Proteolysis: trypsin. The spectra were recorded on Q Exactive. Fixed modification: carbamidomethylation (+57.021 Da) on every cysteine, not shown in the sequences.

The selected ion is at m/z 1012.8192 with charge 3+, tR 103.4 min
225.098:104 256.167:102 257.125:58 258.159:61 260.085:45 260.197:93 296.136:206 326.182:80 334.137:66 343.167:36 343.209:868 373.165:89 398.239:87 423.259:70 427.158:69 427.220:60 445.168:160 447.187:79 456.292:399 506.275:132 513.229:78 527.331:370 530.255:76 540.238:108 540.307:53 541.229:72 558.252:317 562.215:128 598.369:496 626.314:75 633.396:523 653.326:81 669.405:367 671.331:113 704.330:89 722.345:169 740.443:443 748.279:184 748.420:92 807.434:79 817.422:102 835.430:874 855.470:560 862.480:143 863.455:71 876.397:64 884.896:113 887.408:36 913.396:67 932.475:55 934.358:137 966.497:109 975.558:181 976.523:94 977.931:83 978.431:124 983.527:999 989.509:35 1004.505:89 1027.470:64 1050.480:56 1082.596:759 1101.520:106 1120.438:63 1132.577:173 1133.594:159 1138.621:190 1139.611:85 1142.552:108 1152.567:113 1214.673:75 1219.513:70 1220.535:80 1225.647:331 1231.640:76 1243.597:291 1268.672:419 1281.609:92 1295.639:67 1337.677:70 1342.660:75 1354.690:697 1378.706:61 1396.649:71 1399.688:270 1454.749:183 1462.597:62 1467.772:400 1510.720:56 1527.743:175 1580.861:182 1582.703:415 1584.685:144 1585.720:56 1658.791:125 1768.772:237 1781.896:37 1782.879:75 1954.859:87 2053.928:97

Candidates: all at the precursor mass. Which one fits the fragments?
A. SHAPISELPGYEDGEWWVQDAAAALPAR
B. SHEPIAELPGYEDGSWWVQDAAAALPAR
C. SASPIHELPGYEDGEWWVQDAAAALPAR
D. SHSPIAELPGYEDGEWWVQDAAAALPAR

A, peptide SHAPISELPGYEDGEWWVQDAAAALPAR.

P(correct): 0.99
Matched peaks:
- 343.21: y_3
- 456.29: y_4
- 527.33: y_5
- 598.37: y_6
- 669.41: y_7
- 740.44: y_8
- 855.47: y_9
- 983.53: y_10
- 1082.60: y_11
- 1268.67: y_12
- 1454.75: y_13
- 1101.52: y_20++
- 225.10: b_2
- 296.14: b_3
- 506.28: b_5
- 722.35: b_7
- 835.43: b_8
- 932.48: b_9
- 989.51: b_10
- 1152.57: b_11
- 1281.61: b_12
- 1396.65: b_13
- 1582.70: b_15
- 1768.77: b_16
- 884.90: b_16++
- 1954.86: b_17
- 977.93: b_17++
- 2053.93: b_18
- 1027.47: b_18++
- 326.18: y_3-NH3
- 966.50: y_10-NH3
- 704.33: b_7-H2O
- 817.42: b_8-H2O
- 807.43: a_8
- 256.17: AAL internal
- 373.17: WW internal
- 427.22: PISE internal
- 447.19: PGYE internal
- 540.31: PISEL internal
- 562.22: PGYED internal
- 978.43: b_17++ isotope